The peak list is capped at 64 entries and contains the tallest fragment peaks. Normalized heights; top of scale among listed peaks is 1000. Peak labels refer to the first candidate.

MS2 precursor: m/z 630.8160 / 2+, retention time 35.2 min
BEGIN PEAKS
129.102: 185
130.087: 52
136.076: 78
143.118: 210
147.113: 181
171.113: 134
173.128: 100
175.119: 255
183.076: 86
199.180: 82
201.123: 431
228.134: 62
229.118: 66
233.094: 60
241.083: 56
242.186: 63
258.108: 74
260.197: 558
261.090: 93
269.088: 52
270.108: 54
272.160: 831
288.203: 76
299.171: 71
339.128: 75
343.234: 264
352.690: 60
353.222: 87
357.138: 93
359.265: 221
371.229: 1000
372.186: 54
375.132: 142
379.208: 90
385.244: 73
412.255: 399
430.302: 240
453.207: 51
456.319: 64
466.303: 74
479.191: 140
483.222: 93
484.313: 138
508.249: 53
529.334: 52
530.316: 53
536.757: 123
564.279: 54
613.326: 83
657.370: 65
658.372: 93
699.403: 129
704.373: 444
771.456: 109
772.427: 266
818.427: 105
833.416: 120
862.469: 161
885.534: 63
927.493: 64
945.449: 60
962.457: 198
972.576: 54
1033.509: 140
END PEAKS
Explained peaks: y6 (704.37); y1 (175.12); a2 (143.12); y8 (962.46); b2 (171.11); y9-18^2 (536.76); y7 (833.42); y3 (379.21); b3 (299.17); y6^2 (352.69); y4 (508.25)
Best candidate: GLQEEPVEGFR 99%
Modifications: none; Calculated mass: 1259.6146 Da; Matched intensity: 18%; Backbone bonds with an ion: 7 of 10; Protein match: Ubiquitin-conjugating enzyme E2 R1 (CDC34, P49427); Organism: Homo sapiens; Residues the ladder does not order: G1-L2, P6-V7, G9-F10

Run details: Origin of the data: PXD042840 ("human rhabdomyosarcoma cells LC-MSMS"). Organism of origin: Homo sapiens. The sample: run type: blank. Proteins were digested with trypsin. Instrument and fragmentation method: Q Exactive HF, HCD.